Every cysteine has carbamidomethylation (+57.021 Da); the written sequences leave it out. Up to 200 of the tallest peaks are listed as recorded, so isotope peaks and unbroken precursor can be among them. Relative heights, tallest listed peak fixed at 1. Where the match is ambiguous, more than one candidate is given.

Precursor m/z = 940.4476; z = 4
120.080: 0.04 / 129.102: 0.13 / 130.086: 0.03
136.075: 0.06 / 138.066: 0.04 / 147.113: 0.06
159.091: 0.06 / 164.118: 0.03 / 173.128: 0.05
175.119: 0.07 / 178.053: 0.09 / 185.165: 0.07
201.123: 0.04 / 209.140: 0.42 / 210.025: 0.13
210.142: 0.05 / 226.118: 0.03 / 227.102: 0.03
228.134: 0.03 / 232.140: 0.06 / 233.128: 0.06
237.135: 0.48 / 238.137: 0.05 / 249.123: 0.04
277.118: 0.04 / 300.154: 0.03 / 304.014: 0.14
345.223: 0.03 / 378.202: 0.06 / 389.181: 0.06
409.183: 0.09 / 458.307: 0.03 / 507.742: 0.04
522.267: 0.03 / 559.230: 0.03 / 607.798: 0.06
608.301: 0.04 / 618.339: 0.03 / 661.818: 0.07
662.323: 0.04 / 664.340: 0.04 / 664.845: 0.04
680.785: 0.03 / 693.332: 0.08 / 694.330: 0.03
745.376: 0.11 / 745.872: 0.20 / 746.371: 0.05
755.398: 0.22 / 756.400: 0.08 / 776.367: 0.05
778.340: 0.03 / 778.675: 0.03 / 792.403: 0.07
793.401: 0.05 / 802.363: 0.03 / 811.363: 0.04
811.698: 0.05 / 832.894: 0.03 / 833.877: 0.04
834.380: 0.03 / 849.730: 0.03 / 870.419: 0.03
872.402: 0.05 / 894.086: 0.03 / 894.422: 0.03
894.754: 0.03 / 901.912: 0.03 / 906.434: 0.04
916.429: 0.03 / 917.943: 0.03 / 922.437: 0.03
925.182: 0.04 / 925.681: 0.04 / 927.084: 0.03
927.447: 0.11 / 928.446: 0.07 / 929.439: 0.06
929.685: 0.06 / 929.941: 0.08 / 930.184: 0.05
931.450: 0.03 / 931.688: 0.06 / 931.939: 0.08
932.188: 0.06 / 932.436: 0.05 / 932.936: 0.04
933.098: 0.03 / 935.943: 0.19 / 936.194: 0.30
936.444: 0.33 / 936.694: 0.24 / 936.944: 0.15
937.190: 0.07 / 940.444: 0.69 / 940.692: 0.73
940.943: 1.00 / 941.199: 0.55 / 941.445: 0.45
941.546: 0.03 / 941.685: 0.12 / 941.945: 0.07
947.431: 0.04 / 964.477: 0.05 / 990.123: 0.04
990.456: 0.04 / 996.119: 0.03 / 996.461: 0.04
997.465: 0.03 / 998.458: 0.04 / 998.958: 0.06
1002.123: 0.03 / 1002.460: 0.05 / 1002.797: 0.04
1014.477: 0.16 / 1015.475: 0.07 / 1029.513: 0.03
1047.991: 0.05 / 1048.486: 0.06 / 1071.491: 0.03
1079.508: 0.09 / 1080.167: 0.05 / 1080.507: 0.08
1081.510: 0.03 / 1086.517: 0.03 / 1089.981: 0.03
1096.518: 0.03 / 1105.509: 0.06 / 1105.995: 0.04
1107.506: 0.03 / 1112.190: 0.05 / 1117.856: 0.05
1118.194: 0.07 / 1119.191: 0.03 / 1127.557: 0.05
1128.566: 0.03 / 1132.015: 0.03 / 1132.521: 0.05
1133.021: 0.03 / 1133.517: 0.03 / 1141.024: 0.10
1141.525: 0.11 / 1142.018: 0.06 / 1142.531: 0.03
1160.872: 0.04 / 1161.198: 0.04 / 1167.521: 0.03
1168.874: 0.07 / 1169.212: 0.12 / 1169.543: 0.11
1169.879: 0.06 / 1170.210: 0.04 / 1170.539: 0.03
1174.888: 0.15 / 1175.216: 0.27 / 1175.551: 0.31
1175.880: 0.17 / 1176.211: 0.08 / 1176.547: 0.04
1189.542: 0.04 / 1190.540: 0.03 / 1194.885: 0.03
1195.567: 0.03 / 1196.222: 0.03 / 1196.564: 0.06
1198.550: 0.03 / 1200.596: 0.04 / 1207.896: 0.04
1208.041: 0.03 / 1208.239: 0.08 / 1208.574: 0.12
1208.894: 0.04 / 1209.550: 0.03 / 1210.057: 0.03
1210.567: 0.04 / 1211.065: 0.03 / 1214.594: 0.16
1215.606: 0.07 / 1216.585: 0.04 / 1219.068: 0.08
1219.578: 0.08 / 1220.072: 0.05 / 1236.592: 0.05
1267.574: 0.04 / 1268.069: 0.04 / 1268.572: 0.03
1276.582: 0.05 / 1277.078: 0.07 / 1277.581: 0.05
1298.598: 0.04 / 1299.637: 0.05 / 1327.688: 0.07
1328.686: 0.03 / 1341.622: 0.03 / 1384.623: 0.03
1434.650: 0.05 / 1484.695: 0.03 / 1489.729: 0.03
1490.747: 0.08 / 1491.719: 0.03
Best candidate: HVGDLGNVTADKDGVADVSIEDSVISLSGDHCIIGR plus a calcium ion in place of two protons (+37.947 Da), site not determined
Est. probability: 90%
Species: Homo sapiens | Measured neutral mass: 3757.761 Da
Assignments: 173.128 = internal-VT-CO | 175.119 = y1+ | 201.123 = internal-VT | 209.140 = a2+ | 210.142 = a2+ M+1 | 228.134 = internal-GVA | 232.140 = y2+ | 237.135 = b2+ | 238.137 = b2+ M+1 | 345.223 = y3+ | 378.202 = y6++ | 409.183 = b4+ | 458.307 = y4+ | 507.742 = y9++ | 522.267 = b5+ | 607.798 = y11++ | 608.301 = y11++ M+1 | 618.339 = y5+ | 661.818 = b13++ | 662.323 = b13++ M+1 | 664.340 = y12++ | 664.845 = y12++ M+1 | 693.332 = b7+ | 694.330 = b7+ M+1 | 755.398 = y6+ | 756.400 = y6+ M+1 | 778.340 = b23+++ | 778.675 = b23+++ M+1 | 792.403 = b8+ | 793.401 = b8+ M+1 | 811.363 = b24+++ | 811.698 = b24+++ M+1 | 832.894 = b17++ | 833.877 = y15++ | 834.380 = y15++ M+1 | 870.419 = y7+ | 894.086 = y25+++ | 894.422 = y25+++ M+1 | 894.754 = y25+++ M+2 | 927.447 = y8+ | 928.446 = y8+ M+1 | 935.943 = precursor-H2O++++ | 936.194 = precursor-NH3++++ | 936.444 = precursor-NH3++++ M+1 | 936.694 = precursor-NH3++++ M+2 | 936.944 = precursor-NH3++++ M+3 | 940.444 = precursor++++ | 940.692 = precursor++++ M+1 | 940.943 = precursor++++ M+2 | 941.199 = precursor++++ M+3 | 964.477 = b10+ | 998.458 = y18++ | 998.958 = y18++ M+1 | 1002.123 = b30+++ | 1002.460 = b30+++ M+1 | 1002.797 = b30+++ M+2 | 1014.477 = y9+ | 1015.475 = y9+ M+1 | 1047.991 = y19++ | 1048.486 = y19++ M+1 | 1079.508 = b11+ | 1080.507 = b11+ M+1 | 1081.510 = b11+ M+2 | 1105.509 = y20++ | 1127.557 = y10+ | 1128.566 = y10+ M+1 | 1132.015 = y21-H2O++ | 1132.521 = y21-NH3++ | 1133.021 = y21-NH3++ M+1 | 1133.517 = y21-NH3++ M+2 | 1141.024 = y21++ | 1141.525 = y21++ M+1 | 1142.018 = y21++ M+2 | 1174.888 = y34+++ | 1175.216 = y34+++ M+1 | 1175.551 = y34+++ M+2 | 1175.880 = y34+++ M+3 | 1195.567 = b35+++ | 1207.896 = y35+++ | 1208.041 = b24-NH3++ | 1208.239 = y35+++ M+1 | 1208.574 = y35+++ M+2 | 1214.594 = y11+ | 1215.606 = y11+ M+1 | 1219.068 = y23++ | 1219.578 = y23++ M+1 | 1220.072 = y23++ M+2 | 1267.574 = y24-H2O++ | 1268.069 = y24-H2O++ M+1 | 1268.572 = y24-H2O++ M+2 | 1276.582 = y24++ | 1277.078 = y24++ M+1 | 1277.581 = y24++ M+2 | 1327.688 = y12+ | 1328.686 = y12+ M+1

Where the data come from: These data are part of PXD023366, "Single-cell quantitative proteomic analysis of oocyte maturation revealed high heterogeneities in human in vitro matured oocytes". The specimen is from Homo sapiens. Conditions of this sample: material: oocyte (single cell); time: metaphase II; treatment: in vitro maturation. For digestion, trypsin was used. Note that the data were acquired on Q Exactive HF with HCD fragmentation.